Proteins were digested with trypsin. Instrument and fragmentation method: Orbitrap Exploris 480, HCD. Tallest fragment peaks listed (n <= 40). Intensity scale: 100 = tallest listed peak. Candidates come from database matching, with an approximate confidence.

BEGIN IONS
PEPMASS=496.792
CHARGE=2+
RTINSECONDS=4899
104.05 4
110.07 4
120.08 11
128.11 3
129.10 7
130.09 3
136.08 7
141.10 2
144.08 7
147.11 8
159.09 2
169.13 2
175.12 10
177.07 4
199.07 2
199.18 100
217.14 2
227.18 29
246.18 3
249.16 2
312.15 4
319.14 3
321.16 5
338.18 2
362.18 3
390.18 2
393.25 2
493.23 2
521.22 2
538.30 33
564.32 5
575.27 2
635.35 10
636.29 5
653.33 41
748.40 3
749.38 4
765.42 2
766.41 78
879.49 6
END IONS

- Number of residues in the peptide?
  Residues: 8.

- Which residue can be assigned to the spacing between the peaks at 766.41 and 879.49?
  The difference is 113.08, which corresponds to leucine or isoleucine (L/I), residue mass 113.08.

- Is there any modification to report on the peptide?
  Yes, the peptide carries deamidation on N4.

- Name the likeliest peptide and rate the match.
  {"LIIN[+0.9840]SLYR": "99%"}

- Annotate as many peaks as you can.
  136.08 [imm(Y)] | 175.12 [y1] | 199.18 [a2] | 227.18 [b2] | 321.16 [y2-NH3] | 338.18 [y2] | 538.30 [y4] | 636.29 [y5-NH3] | 653.33 [y5] | 748.40 [y6-H2O] | 749.38 [y6-NH3] | 766.41 [y6] | 879.49 [y7]

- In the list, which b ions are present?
  b2.

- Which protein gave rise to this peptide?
  Endoplasmin-like protein (101743498, H9U396), residues 95 to 102.

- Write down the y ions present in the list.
  y1, y2, y4, y5, y6 and y7.

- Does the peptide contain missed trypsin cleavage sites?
  Missed sites: 0.